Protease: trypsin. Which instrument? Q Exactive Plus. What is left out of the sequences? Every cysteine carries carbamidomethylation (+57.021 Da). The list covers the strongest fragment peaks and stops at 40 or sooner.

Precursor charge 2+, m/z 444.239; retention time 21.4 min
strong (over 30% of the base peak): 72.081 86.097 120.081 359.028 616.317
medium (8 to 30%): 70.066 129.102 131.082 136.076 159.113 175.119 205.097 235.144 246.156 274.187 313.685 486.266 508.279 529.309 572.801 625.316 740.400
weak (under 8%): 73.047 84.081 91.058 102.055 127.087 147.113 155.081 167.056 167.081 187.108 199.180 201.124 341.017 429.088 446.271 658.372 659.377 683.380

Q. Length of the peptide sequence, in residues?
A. Its length is 9 residues.

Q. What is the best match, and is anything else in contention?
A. FGGPPLGSR (prob. 0.99)

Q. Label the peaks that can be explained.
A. immonium P = 70.066; immonium L/I = 86.097; immonium F = 120.081; y1 = 175.119; b2 = 205.097; y6^2 = 313.685; y5 = 529.309; y7 = 683.380; y8 = 740.400

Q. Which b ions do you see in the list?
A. b2.

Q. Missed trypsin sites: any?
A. No missed sites.

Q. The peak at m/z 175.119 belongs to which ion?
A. Assignment for m/z 175.119: y1, i.e. the last residue (R), charge 1+.

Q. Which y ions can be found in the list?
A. y1, y5, y6, y7 and y8.